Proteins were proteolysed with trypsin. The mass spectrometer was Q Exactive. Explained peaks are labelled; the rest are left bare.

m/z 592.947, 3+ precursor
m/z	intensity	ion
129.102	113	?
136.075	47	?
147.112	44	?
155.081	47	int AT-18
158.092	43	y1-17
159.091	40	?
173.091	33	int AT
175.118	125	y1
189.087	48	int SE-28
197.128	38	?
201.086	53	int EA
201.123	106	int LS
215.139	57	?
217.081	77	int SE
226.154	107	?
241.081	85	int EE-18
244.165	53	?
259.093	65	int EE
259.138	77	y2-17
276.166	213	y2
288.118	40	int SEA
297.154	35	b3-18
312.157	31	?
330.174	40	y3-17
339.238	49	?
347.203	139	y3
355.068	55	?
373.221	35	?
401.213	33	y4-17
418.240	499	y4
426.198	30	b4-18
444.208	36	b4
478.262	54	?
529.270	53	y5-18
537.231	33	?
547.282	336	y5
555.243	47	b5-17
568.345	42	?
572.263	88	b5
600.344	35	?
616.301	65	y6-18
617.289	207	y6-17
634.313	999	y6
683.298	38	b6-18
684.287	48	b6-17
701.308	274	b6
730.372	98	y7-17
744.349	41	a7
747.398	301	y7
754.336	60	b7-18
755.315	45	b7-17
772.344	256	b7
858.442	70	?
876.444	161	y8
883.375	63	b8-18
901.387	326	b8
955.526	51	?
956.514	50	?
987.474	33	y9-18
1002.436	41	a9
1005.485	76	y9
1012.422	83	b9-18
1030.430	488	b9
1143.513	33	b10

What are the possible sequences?
KGEEQEAEELSEAATR (very high, 99%)

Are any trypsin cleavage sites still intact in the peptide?
1 skipped, after K1.

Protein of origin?
Bicarbonate transporter-like transmembrane domain-containing protein (MEDL_56138, A0A8S3UN20), residues 416 to 431.

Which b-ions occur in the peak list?
b4, b5, b6, b7, b8, b9 and b10.

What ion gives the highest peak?
That's y6 at m/z 634.313, in other words the last 6 residues (SEAATR), charge 1+.